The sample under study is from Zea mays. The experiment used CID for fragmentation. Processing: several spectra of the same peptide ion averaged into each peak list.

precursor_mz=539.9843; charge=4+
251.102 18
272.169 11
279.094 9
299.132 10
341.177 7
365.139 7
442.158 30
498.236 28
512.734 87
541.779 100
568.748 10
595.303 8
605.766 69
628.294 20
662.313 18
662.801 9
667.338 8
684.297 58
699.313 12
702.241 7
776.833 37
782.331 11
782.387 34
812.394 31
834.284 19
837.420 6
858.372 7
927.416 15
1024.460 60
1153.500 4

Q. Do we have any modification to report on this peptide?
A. No, nothing to report.

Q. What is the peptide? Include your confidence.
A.
1. YDYYNDLGEPDKGEDHAR | very high, 99%

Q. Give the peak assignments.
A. 498.236 = y4, 684.297 = y6, 812.394 = y7, 927.416 = y8, 1024.460 = y9, 512.734 = y9^2, 1153.500 = y10, 605.766 = y11^2, 662.313 = y12^2, 776.833 = y14^2, 858.372 = y15^2, 279.094 = b2, 442.158 = b3, 834.284 = b6, 568.748 = y10-NH3^2, 702.241 = b5-NH3, 251.102 = a2, 341.177 = int(PDK)

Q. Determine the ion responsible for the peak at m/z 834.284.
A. It is b6 at m/z 834.284: the first 6 residues (YDYYND), charge 1+.

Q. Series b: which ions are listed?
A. b2, b3 and b6.

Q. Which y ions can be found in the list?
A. y4, y6, y7, y8, y9, y10, y11, y12, y14 and y15.